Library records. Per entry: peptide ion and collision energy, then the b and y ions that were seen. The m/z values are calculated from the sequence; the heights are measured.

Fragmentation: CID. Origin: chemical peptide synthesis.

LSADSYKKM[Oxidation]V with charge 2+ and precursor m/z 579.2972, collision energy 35
201.123 11 b2
265.122 11 y2
386.207 8 y6²⁺
387.187 31 b4
393.217 17 y3
443.721 31 y7²⁺
447.240 22 b8²⁺
474.219 22 b5
479.239 100 y8²⁺
520.758 53 b9²⁺
521.312 56 y4
522.755 97 y9²⁺
637.283 3 b6
684.375 17 y5
765.378 6 b7
771.407 44 y6
886.434 28 y7
893.473 36 b8
957.471 25 y8
1044.503 6 y9

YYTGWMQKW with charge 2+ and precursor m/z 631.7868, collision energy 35
205.097 19 y1
327.134 30 b2
333.192 23 y2
389.689 3 y5²⁺
428.182 27 b3
461.251 12 y3
468.723 10 y7²⁺
485.203 4 b4
529.742 16 b8²⁺
550.255 6 y8²⁺
592.291 34 y4
671.282 18 b5
778.370 14 y5
802.323 11 b6
835.392 33 y6
930.381 22 b7
936.440 100 y7
1058.476 53 b8
1099.503 4 y8

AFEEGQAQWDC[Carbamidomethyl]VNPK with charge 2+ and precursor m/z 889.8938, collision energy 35
348.155 4 b3
358.208 27 y3
457.277 6 y4
459.711 2 y7²⁺
477.198 8 b4
534.219 3 b5
617.308 30 y5
623.288 1 y10²⁺
651.798 3 y11²⁺
662.278 21 b6
716.320 28 y12²⁺
732.334 63 y6
733.315 50 b7
780.841 30 y13²⁺
854.375 3 y14²⁺
861.374 42 b8
918.414 100 y7
1046.472 72 y8
1047.453 63 b9
1117.510 83 y9
1162.480 19 b10
1245.568 13 y10
1302.590 43 y11
1322.511 6 b11
1421.579 41 b12
1431.632 12 y12
1535.622 64 b13
1560.675 2 y13

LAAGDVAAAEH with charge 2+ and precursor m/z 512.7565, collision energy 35
156.077 10 y1
185.128 25 b2
256.166 9 b3
285.119 8 y2
299.153 2 y6²⁺
313.187 5 b4
356.156 21 y3
356.667 6 y7²⁺
385.177 2 y8²⁺
420.696 23 y9²⁺
427.194 32 y4
428.214 21 b5
456.215 11 y10²⁺
498.231 52 y5
527.282 16 b6
597.299 22 y6
598.320 19 b7
669.357 14 b8
712.326 16 y7
740.394 12 b9
769.348 37 y8
840.385 100 y9
869.436 11 b10
911.422 9 y10

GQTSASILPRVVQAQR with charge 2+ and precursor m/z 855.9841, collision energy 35
374.215 15 y3
477.286 15 y8²⁺
502.273 15 y4
533.828 23 y9²⁺
555.817 8 b11²⁺
590.370 15 y10²⁺
601.342 31 y5
633.886 23 y11²⁺
645.320 15 b7
669.380 31 b13²⁺
700.410 38 y6
704.899 15 b14²⁺
712.920 15 y13²⁺
758.404 15 b8
763.444 31 y14²⁺
953.564 23 y8
1011.558 15 b10
1066.648 15 y9
1110.627 23 b11
1209.695 23 b12
1337.801 31 y12
1408.791 31 b14
1536.849 100 b15

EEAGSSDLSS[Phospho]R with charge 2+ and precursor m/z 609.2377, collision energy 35
259.092 4 b2
387.151 2 b4
444.677 8 y8²⁺
480.195 41 y9²⁺
542.233 100 y4
544.716 3 y10²⁺
561.215 27 b6
744.292 10 y6
831.324 4 y7
888.346 14 y8
959.383 9 y9

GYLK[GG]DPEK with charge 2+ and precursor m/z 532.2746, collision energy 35
221.092 6 b2
244.621 100 y4²⁺
276.155 2 y2
288.661 11 b4²⁺
334.176 14 b3
346.174 3 b5²⁺
365.690 2 y5²⁺
373.208 20 y3
394.701 5 b6²⁺
422.232 29 y6²⁺
459.222 9 b7²⁺
488.235 19 y4
503.764 37 y7²⁺
576.314 12 b4
691.341 14 b5
730.373 25 y5
788.394 4 b6
843.457 11 y6
917.436 12 b7

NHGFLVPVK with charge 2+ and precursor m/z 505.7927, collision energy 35
147.113 2 y1
246.181 2 y2
252.109 44 b2
309.131 5 b3
343.234 40 y3
383.206 5 b7²⁺
442.302 7 y4
448.771 34 y8²⁺
456.199 5 b4
555.386 9 y5
569.283 9 b5
668.352 42 b6
702.455 13 y6
759.476 100 y7
765.404 2 b7
864.473 12 b8

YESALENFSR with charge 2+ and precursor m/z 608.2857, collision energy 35
175.119 11 y1
262.151 21 y2
293.113 2 b2
380.145 28 b3
383.198 4 y6²⁺
409.219 16 y3
418.717 18 y7²⁺
451.182 42 b4
462.233 10 y8²⁺
523.262 53 y4
526.754 29 y9²⁺
564.266 63 b5
652.305 100 y5
693.309 26 b6
765.389 53 y6
807.352 9 b7
836.426 67 y7
923.458 14 y8
954.420 20 b8
1041.452 8 b9

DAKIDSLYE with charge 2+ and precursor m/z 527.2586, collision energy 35
187.071 2 b2
311.124 53 y2
315.166 5 b3
372.200 1 b7²⁺
424.208 5 y3
428.250 9 b4
434.227 4 y7²⁺
453.732 35 b8²⁺
469.745 4 y8²⁺
511.240 13 y4
543.277 14 b5
626.267 9 y5
630.309 5 b6
739.351 9 y6
743.393 68 b7
867.446 10 y7
906.457 100 b8